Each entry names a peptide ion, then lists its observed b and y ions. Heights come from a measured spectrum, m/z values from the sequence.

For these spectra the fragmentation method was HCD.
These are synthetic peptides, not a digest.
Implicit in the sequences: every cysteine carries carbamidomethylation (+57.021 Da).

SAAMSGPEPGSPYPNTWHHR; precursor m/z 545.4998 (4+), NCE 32
159.076|3999 "b2";
175.119|2100 "y1";
225.122|100 "y3^2";
230.114|3301 "b3";
312.178|2100 "y2";
361.154|400 "b4";
368.686|200 "y5^2";
403.197|1000 "y9^3";
425.707|300 "y6^2";
448.186|300 "b5";
449.237|2000 "y3";
474.233|10000 "y7^2";
483.565|3301 "y12^3";
505.208|1700 "b6";
555.765|1899 "y8^2";
558.931|100 "y14^3";
602.260|500 "b7";
604.291|4700 "y9^2";
635.316|1200 "y4";
647.807|1801 "y10^2";
676.318|1801 "y11^2";
724.845|7002 "y12^2";
731.303|500 "b8";
736.364|1000 "y5";
837.892|200 "y14^2";
850.407|1000 "y6";
866.403|100 "y15^2";
885.377|100 "b10";
909.919|300 "y16^2";
947.459|7002 "y7";
1110.523|600 "y8";
1207.576|900 "y9";
1351.629|100 "y11";
1448.682|200 "y12"

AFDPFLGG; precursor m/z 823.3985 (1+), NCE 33
219.113|2000 "b2";
246.145|2900 "y3";
334.140|5400 "b3";
393.213|1100 "y4";
431.193|5098 "b4";
490.266|10000 "y5";
578.261|5400 "b5";
605.293|1000 "y6";
691.345|5400 "b6";
748.366|1300 "b7"

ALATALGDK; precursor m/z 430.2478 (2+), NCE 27
147.113|200 "y1";
185.128|3899 "b2";
256.166|500 "b3";
262.140|200 "y2";
319.161|800 "y3";
338.187|100 "y7^2";
357.213|200 "b4";
394.729|200 "y8^2";
432.245|800 "y4";
503.282|1200 "y5";
604.330|2700 "y6";
675.367|10000 "y7";
788.451|400 "y8"

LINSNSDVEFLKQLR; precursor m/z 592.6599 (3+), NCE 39
175.119|3701 "y1";
227.175|2800 "b2";
288.203|2200 "y2";
329.224|300 "y5^2";
341.218|500 "b3";
402.758|900 "y6^2";
416.262|4700 "y3";
467.279|1000 "y7^2";
516.814|1801 "y8^2";
544.357|6201 "y4";
574.327|700 "y9^2";
617.843|1400 "y10^2";
657.441|5400 "y5";
674.865|600 "y11^2";
718.381|800 "y12^2";
775.402|300 "y13^2";
804.509|8301 "y6";
933.552|10000 "y7";
1032.620|4800 "y8";
1147.647|3301 "y9";
1234.679|3201 "y10";
1348.722|900 "y11";
1435.754|100 "y12"

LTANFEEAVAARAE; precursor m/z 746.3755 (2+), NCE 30
148.060|100 "y1";
215.139|3701 "b2";
219.098|300 "y2";
286.176|200 "b3";
375.199|2100 "y3";
400.219|1801 "b4";
446.236|3401 "y4";
517.273|8501 "y5";
547.287|1100 "b5";
616.341|5498 "y6";
639.310|200 "y12^2";
676.330|300 "b6";
687.378|6699 "y7";
805.373|300 "b7";
816.421|7998 "y8";
876.410|300 "b8";
945.464|10000 "y9";
1092.532|4800 "y10";
1206.575|2900 "y11";
1277.612|3799 "y12";
1378.660|600 "y13"

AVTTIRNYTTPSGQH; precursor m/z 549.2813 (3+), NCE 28
156.077|2200 "y1";
171.113|2500 "b2";
263.124|2200 "y5^2";
272.160|400 "b3";
284.135|100 "y2";
313.648|400 "y6^2";
341.157|400 "y3";
428.189|500 "y4";
460.253|100 "b8^2";
510.777|200 "b9^2";
525.242|4600 "y5";
580.776|400 "y10^2";
626.289|1200 "y6";
637.318|1000 "y11^2";
687.842|1600 "y12^2";
727.337|500 "y7";
738.365|10000 "y13^2";
756.436|200 "b7";
787.900|200 "y14^2";
919.500|200 "b8";
1020.547|200 "b9";
1121.595|300 "b10"

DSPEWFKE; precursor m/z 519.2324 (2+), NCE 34
148.060|2700 "y1";
203.066|1700 "b2";
276.155|2500 "y2";
418.203|10000 "y6^2";
423.224|1300 "y3";
429.162|200 "b4";
461.719|200 "y7^2";
609.303|2000 "y4";
738.346|1100 "y5";
835.398|1899 "y6"

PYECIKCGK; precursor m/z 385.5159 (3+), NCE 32
147.113|1500 "y1";
204.134|2000 "y2";
246.634|100 "y4^2";
261.123|2000 "b2";
303.176|300 "y5^2";
364.165|10000 "y3";
383.191|3301 "y6^2";
390.166|1899 "b3";
447.712|1400 "y7^2";
492.260|6401 "y4";
550.197|1300 "b4";
605.344|2900 "y5";
663.281|200 "b5";
765.375|5000 "y6";
894.417|1899 "y7"